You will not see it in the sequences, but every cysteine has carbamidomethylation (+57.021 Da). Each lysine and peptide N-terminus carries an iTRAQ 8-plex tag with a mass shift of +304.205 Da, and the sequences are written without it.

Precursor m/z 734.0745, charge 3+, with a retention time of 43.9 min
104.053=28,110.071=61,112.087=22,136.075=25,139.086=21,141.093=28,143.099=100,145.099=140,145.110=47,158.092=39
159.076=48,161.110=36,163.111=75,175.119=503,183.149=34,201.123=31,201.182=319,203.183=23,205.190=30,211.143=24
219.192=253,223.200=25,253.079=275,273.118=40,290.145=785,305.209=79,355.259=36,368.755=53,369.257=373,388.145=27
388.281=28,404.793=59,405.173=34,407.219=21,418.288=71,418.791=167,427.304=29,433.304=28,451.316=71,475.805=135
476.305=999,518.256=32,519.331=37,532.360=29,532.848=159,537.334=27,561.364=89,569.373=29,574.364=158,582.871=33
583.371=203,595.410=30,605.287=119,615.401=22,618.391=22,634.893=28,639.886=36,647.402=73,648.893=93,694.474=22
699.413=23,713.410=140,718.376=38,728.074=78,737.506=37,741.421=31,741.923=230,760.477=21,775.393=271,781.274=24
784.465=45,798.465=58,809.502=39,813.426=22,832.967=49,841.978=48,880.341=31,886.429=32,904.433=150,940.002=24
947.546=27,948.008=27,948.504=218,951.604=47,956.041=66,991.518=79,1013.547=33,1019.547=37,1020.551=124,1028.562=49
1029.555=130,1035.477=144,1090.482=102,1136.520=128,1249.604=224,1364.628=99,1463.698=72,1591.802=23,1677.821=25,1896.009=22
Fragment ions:
ion	m/z
y1 +R	175.119
y2 +D	290.145
y3 +D	405.173
y4 +L	518.256
y5 +S	605.287
y6 +L	718.376
y7 +G	775.393
y8 +E	904.433
y9 +M	1035.477
y10 +T	1136.520
y11 +L	1249.604
y12 +D	1364.628
y13 +V	1463.698
b1 +K	737.506
b1²⁺	369.257
b2²⁺ +V	418.791
b3 +D	951.604
b3²⁺	476.305
b4²⁺ +L	532.848
b5²⁺ +T	583.371
b6²⁺ +M	648.893
b7²⁺ +E	713.410
b8²⁺ +G	741.923
b9²⁺ +L	798.465
b10²⁺ +S	841.978
b12²⁺ +LD	956.041
b13²⁺ +D	1013.547
y1-NH3	158.092
y2-NH3	273.118
y3-NH3	388.145
y8-H2O	886.429
b5-H2O²⁺	574.364
b6-H2O²⁺	639.886
b10-H2O²⁺	832.967
parent-H2O³⁺	728.074
internal-LS	201.123
immonium M	104.053
immonium R-NH3	112.087
whole tag	305.209
Peptide call: KVDLTMEGLSLDDR (99%)
Chemical formula: C80[13C]14H162N24[15N]2O31S | Explained intensity: 62% | Backbone bonds with an ion: 13 of 13 | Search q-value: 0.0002 | Source protein: Tyrosine--tRNA ligase (C7M84_002630, A0A3R7MJV2) | Protein positions: 452-465 | Neutral mass: 2199.202 Da | Residues the ladder does not order: none

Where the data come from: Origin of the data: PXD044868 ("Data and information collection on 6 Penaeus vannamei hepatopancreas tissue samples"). Species of origin: Penaeus vannamei. Conditions of this sample: material: hepatopancreas; treatment: white spot syndrome virus infection; time: 12 h post infection. Digestion was done with trypsin. Tandem mass spectra were obtained on Q Exactive HF.